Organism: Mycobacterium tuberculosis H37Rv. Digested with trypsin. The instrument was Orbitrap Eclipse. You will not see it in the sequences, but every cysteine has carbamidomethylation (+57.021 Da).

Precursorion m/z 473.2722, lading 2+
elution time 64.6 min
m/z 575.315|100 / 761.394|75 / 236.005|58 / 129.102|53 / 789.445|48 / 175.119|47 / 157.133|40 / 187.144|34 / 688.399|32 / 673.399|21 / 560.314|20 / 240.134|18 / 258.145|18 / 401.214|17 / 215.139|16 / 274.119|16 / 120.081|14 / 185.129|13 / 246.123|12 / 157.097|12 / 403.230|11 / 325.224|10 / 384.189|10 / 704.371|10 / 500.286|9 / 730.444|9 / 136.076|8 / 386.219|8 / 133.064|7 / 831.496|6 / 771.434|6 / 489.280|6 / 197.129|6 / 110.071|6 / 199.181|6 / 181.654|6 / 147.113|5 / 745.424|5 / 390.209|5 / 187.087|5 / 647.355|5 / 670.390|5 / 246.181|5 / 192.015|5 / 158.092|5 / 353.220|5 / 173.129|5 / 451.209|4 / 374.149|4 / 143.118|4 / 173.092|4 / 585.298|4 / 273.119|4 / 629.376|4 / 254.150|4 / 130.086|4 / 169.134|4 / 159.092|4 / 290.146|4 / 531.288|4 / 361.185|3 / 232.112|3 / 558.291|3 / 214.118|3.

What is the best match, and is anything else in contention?
  GVTLTALDR: 99%

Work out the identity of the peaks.
175.119 y1, 290.146 y2, 403.230 y3, 575.315 y5, 688.399 y6, 789.445 y7, 157.097 b2, 258.145 b3, 158.092 y1-NH3, 273.119 y2-NH3, 558.291 y5-NH3, 670.390 y6-H2O, 386.219 y7-H2O++, 240.134 b3-H2O, 353.220 b4-H2O, 129.102 a2, 157.133 internal AL-CO, 173.092 internal TA, 185.129 internal AL, 187.144 internal TL-CO, 197.129 internal TL-H2O, 215.139 internal TL